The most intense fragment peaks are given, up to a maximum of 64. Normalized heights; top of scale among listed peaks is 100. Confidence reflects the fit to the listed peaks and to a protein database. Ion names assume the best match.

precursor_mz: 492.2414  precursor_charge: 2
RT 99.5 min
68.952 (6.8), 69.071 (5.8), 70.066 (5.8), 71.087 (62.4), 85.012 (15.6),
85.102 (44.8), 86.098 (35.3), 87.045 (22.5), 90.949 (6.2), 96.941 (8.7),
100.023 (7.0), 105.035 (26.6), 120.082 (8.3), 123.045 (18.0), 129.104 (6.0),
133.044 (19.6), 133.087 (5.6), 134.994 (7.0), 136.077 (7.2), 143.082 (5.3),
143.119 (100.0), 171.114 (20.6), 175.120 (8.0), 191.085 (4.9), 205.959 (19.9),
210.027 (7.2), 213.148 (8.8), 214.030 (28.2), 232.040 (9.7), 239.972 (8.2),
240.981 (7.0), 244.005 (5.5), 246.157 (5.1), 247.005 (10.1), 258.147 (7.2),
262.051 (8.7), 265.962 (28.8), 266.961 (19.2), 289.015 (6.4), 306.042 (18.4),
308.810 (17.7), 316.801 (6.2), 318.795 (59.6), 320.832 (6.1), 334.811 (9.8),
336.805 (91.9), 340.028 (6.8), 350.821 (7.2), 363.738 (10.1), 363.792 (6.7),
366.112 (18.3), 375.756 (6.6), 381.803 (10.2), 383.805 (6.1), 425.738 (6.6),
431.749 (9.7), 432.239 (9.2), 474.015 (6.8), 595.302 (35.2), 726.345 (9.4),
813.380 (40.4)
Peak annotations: immonium L/I = 86.098, immonium Y = 136.077, a2 = 143.119, b2 = 171.114, y1 = 175.120, y2 = 246.157, b3 = 258.147, y3 = 432.239, y4 = 595.302, y5 = 726.345, y6 = 813.380
Candidate sequences:
- GISMYWAR [high, 99%]
Mods: none
Precursor error: -1.2 ppm
Matched intensity: 27%
Bond coverage: 6 of 7
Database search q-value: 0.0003
Observed mass: 982.468 Da

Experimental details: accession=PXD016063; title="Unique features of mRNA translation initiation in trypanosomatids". The study's record names Leishmania tarentolae and Trypanosoma cruzi strain CL Brener. The protease here was trypsin. Instrument for these spectra: Q Exactive.